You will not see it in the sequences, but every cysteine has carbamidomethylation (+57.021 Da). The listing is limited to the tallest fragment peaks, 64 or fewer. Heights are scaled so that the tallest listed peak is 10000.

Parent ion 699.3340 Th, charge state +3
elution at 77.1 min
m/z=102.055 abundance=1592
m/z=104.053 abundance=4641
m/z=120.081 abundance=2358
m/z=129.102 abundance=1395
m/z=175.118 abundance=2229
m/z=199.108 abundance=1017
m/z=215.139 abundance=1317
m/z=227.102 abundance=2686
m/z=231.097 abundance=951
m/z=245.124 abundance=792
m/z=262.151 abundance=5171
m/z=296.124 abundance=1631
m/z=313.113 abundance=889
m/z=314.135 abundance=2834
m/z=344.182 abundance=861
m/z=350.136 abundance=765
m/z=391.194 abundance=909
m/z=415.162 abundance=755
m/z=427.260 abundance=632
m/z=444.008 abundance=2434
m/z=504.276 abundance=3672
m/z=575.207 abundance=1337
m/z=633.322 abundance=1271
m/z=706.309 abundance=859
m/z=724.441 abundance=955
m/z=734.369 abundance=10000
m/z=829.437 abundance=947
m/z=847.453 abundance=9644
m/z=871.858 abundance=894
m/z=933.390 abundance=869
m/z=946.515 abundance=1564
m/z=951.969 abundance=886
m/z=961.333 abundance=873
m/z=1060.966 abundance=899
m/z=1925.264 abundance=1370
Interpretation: ENSFDLPESMVLTELESR (99%)
Modified residues: none
Chemical formula: C89H142N22O34S
Calculated monoisotopic mass: 2094.9780 Da
Mass error: +1.1 ppm
From protein: Trigger factor (tig, A0AAE6M8H5)
Position in protein: 313-330
Order not shown by the fragments: E1-L6, P7-M10
Fragment assignments: 102.055 a1+; 104.053 M immonium; 120.081 F immonium; 175.118 y1+; 199.108 internal-PE-CO; 215.139 internal-LT; 227.102 internal-PE; 231.097 internal-TE; 245.124 y2-NH3+; 262.151 y2+; 296.124 internal-PES-H2O; 313.113 b3-H2O+; 314.135 internal-PES; 344.182 internal-LTE; 350.136 internal-SFD; 391.194 y3+; 504.276 y4+; 575.207 b5-H2O+; 633.322 y5+; 706.309 b6+; 734.369 y6+; 829.437 y7-H2O+; 847.453 y7+; 946.515 y8+

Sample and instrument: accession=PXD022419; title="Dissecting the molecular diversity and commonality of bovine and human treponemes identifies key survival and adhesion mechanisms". Recorded for this sample: material: cell pellet. The sample was digested using trypsin. Instrument: Q Exactive.